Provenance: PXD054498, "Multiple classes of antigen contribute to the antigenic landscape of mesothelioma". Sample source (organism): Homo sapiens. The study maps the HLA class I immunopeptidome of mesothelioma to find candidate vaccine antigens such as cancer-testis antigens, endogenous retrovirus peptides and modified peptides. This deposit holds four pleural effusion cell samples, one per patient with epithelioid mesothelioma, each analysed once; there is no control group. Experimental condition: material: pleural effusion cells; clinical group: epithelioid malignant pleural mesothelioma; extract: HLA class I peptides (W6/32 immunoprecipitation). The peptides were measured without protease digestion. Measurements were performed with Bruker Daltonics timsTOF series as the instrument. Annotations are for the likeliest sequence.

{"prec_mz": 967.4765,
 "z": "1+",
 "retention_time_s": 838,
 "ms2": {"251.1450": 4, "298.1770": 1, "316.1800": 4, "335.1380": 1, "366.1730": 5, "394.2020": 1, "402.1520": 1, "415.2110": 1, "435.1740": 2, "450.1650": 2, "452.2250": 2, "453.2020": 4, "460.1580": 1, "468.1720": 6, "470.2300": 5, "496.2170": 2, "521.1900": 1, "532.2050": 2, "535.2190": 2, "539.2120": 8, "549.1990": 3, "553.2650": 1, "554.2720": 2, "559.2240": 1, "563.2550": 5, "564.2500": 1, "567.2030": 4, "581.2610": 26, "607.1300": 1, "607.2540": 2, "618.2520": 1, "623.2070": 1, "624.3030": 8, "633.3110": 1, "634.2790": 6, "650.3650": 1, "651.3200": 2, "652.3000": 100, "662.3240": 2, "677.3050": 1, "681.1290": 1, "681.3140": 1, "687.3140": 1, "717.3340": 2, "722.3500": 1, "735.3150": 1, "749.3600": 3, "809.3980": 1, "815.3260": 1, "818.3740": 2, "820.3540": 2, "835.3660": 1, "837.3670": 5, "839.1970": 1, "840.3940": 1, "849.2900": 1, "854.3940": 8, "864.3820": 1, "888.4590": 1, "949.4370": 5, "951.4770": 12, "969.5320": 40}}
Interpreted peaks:
ion	m/z
y3	316.1800
y7	717.3340
y8	854.3940
b2	251.1450
b3	366.1730
b4	453.2020
b5	581.2610
b6	652.3000
b7	749.3600
y3-H2O	298.1770
y8-NH3	837.3670
b5-H2O	563.2550
b5-NH3	564.2500
b6-H2O	634.2790
b8-H2O	818.3740
a5	553.2650
a6	624.3030
DSQA internal	402.1520
HDSQ internal	468.1720
Peptide: IHDSQAPSL
ID confidence: 0.99
PTMs: none | Calculated mass: 966.4771 Da | Precursor mass error: -8.1 ppm | Share of listed intensity explained: 60% | Source protein: Two pore channel protein 1 (TPCN1, Q9ULQ1) | Position in protein: 44-52 | Protein's organism: Homo sapiens | Stretches of unproven order: S8-L9